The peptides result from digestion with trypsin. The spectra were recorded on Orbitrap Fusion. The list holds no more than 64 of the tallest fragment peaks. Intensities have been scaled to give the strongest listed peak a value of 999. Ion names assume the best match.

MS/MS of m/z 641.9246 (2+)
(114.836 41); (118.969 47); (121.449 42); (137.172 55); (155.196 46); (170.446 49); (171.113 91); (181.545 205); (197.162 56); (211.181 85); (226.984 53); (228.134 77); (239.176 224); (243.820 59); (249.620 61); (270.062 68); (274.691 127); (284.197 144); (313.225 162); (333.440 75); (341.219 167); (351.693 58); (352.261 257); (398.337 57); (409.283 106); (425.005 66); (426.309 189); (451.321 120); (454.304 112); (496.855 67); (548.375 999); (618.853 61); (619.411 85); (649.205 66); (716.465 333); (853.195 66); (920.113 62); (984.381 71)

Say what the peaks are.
{"y1 +K[+304.2071]": 451.321, "y2 +P": 548.375, "y3 +A": 619.411, "y4 +P": 716.465, "b2 +LG": 171.113, "b3 +L": 284.197, "b5 +LG": 454.304, "a5": 426.309, "int GLLG": 341.219}

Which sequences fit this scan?
LGLLGLPAPK[+304.2071] (0.99)

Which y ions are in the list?
y1, y2, y3 and y4.

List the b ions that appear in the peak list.
b2, b3 and b5.

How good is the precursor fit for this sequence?
Expected m/z 641.9245; deviation +0.1 ppm.

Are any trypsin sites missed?
It has none.